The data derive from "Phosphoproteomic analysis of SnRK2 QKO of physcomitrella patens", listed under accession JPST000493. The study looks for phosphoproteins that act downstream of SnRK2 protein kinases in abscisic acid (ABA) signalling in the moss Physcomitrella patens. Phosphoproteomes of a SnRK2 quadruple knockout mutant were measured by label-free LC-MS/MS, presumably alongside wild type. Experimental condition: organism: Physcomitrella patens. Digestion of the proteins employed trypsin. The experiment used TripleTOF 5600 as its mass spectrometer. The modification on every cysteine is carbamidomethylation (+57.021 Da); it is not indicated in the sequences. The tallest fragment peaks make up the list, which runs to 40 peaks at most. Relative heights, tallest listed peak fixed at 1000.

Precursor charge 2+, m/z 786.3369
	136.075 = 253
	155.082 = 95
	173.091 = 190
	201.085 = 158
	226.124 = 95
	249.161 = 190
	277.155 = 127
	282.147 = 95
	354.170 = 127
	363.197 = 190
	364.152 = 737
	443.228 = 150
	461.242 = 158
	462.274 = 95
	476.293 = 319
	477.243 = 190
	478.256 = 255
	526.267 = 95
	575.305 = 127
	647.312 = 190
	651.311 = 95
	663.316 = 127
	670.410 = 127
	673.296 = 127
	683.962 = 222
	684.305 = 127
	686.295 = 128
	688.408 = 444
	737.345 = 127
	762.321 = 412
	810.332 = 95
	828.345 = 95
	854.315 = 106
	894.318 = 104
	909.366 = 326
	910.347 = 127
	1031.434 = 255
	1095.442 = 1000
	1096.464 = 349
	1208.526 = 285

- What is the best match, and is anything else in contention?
  AEYIWM[Oxidation]DGQ[Deamidated]EGQK
Probability: 95%

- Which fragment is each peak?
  {"y4": 461.242, "y6 +GQ[Deamidated]": 647.312, "y7 +D": 762.321, "y8 +M[Oxidation]": 909.366, "y9 +W": 1095.442, "y10 +I": 1208.526, "y11++ +Y": 686.295, "b2 +AE": 201.085, "b3 +Y": 364.152, "b4 +I": 477.243, "b5 +W": 663.316, "y4-H2O": 443.228, "a2": 173.091, "int YI-CO": 249.161, "int YI": 277.155, "imm Y": 136.075}

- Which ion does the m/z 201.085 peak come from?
  For m/z 201.085, the assignment is b2: the first 2 residues (AE), charge 1+.

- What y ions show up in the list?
  y4, y6, y7, y8, y9, y10 and y11.